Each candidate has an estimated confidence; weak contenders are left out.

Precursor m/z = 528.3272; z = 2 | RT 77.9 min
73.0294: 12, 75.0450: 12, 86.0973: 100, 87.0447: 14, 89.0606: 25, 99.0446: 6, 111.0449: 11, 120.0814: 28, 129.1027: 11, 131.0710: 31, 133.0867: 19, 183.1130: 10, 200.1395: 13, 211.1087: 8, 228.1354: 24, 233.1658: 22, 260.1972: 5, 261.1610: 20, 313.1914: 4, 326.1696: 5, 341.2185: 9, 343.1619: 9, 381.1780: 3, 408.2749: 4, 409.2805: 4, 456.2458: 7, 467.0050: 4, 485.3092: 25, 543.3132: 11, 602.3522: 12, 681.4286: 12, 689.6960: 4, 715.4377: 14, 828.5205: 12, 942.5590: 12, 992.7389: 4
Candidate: LNLINDLLK, probability 0.70; or INLLNDLLK, probability 0.25
The I/L forms fit the peaks equally well.
Precursor neutral mass: 1054.640 Da
Peak labels under the best match: 86.0973 immonium L/I; 228.1354 b2; 715.4377 y6; 200.1395 a2; 828.5205 y7; 602.3522 y5; 942.5590 y8; 129.1027 y1-H2O; 341.2185 b3; 343.1619 int. IND; 211.1087 b2-NH3; 456.2458 int. LIND; 260.1972 y2

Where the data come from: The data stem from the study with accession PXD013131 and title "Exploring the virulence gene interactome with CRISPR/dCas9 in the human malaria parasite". The sample was sourced from Plasmodium falciparum 3D7. Conditions of this sample: strain: 3D7. Enzyme: trypsin. Tandem mass spectra were obtained on Q Exactive HF-X by means of HCD fragmentation.